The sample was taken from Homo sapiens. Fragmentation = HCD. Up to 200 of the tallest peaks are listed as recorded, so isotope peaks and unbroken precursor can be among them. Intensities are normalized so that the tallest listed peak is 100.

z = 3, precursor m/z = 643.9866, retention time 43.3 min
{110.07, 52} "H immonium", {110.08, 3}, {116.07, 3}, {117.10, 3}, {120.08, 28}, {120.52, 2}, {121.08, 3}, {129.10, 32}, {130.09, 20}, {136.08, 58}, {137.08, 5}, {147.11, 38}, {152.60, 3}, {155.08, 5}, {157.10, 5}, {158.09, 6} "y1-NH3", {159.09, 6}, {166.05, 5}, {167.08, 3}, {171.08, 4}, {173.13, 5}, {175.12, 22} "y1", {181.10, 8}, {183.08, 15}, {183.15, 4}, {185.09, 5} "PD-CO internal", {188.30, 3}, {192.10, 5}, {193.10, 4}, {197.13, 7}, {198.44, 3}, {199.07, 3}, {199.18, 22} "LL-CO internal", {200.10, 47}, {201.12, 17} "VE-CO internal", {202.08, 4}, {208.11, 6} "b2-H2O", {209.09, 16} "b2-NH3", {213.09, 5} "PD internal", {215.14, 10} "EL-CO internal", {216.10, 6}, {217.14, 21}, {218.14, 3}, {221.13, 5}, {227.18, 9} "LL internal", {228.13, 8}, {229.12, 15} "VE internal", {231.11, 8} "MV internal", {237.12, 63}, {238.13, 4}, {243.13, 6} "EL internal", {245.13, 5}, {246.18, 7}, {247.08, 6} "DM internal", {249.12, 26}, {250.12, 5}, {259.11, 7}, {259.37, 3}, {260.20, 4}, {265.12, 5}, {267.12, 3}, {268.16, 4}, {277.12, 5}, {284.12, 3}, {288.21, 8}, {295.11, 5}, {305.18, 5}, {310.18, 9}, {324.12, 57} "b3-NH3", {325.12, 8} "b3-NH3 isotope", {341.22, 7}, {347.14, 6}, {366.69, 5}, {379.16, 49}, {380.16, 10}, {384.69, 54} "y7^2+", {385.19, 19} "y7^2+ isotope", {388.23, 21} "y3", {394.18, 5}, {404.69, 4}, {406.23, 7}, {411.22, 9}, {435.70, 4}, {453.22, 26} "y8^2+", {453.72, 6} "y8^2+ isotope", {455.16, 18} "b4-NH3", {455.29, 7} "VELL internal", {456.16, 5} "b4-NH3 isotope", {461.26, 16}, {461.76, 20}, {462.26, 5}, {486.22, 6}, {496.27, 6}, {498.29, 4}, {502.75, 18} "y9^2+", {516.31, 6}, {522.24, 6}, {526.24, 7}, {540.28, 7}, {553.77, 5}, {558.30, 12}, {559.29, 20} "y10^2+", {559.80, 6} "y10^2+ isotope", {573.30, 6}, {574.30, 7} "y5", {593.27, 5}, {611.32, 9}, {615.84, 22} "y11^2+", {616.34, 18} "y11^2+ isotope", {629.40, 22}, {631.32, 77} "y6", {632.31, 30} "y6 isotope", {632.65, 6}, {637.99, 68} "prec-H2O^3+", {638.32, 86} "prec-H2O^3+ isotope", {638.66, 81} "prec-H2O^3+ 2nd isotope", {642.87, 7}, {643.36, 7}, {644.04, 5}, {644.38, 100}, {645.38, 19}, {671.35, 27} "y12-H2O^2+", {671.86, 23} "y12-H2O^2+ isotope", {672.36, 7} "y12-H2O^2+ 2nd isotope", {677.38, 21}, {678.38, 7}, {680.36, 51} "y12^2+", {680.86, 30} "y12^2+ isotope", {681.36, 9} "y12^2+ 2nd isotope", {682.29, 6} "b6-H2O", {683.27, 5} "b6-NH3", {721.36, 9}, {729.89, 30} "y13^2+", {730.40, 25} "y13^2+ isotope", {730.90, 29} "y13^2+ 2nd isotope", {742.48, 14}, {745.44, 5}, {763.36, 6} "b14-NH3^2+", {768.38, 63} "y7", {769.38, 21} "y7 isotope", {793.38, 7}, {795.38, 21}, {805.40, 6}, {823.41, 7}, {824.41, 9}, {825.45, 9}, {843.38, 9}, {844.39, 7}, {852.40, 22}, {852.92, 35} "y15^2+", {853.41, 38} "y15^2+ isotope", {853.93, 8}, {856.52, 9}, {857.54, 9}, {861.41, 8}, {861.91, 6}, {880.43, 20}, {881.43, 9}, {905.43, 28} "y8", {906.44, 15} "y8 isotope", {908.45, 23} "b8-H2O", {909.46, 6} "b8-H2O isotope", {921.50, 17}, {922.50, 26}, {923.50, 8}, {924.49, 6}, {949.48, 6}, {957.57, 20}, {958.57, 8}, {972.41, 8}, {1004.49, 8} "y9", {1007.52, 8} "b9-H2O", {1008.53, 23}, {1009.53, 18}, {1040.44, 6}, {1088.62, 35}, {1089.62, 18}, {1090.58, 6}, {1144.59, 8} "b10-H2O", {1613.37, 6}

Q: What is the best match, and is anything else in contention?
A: QPDMVELLVHHGADVNR, 0.90

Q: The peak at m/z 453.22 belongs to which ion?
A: The identity of the m/z 453.22 peak is y8^2+: the last 8 residues (HHGADVNR), charge 2+.